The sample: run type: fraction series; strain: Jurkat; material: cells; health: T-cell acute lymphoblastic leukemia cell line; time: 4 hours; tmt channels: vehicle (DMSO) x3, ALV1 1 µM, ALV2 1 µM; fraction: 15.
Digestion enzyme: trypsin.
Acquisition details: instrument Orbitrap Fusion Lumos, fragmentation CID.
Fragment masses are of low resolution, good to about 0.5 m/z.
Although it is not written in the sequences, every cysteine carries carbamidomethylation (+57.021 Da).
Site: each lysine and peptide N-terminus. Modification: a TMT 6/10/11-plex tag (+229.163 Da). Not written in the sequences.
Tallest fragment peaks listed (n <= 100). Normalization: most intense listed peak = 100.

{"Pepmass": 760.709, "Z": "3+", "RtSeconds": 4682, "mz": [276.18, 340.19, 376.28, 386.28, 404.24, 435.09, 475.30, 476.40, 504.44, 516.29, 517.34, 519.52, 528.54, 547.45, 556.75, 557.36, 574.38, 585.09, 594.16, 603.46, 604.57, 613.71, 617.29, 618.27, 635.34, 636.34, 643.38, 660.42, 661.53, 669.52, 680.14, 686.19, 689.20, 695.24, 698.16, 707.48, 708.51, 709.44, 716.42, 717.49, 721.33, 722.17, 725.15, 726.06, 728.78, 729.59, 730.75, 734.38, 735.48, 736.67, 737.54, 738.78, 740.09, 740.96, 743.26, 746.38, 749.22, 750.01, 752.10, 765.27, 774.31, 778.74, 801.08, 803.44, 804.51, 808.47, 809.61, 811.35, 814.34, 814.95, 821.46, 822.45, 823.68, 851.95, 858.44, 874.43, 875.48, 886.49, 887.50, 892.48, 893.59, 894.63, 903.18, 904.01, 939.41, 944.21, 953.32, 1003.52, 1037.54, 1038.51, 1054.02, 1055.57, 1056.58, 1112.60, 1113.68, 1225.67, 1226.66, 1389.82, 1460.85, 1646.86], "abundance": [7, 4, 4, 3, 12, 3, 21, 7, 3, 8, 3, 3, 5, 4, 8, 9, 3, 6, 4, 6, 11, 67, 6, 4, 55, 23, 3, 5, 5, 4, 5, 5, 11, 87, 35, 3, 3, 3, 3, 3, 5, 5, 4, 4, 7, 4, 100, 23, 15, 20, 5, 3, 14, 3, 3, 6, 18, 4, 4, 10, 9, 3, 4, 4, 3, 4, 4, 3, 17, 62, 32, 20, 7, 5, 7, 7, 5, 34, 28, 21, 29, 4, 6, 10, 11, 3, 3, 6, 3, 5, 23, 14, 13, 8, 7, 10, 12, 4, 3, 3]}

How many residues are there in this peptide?
Number of residues: 19.

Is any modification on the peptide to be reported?
Negative.

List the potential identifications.
SQASGPEPELYASVCAQTR (0.99)

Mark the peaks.
730.75  b12++
695.24  b11++
613.71  b10++
635.34  y5
698.16  y12++
886.49  b7
821.46  y7
734.38  y6
636.34  y5 isotope
892.48  y8
475.30  y4
822.45  y7 isotope
1055.57  y9
404.24  y3
939.41  b16++
604.57  b10-H2O++
1225.67  b10
774.31  b13++
516.29  b3
1112.60  b9
1113.68  b9 isotope
476.40  y4 isotope
276.18  y2
603.46  b4
617.29  y5-H2O
1038.51  y9-NH3
660.42  b5
803.44  y7-H2O
517.34  b3 isotope
1037.54  y9-H2O
716.42  y6-H2O
643.38  b5-NH3
386.28  y3-H2O

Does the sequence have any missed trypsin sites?
None present.

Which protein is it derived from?
Signaling threshold-regulating transmembrane adapter 1 (SIT1, Q9Y3P8), residues 159 to 177.

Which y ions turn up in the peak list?
y2, y3, y4, y5, y6, y7, y8, y9 and y12.

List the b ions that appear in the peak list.
b3, b4, b5, b7, b9, b10, b11, b12, b13 and b16.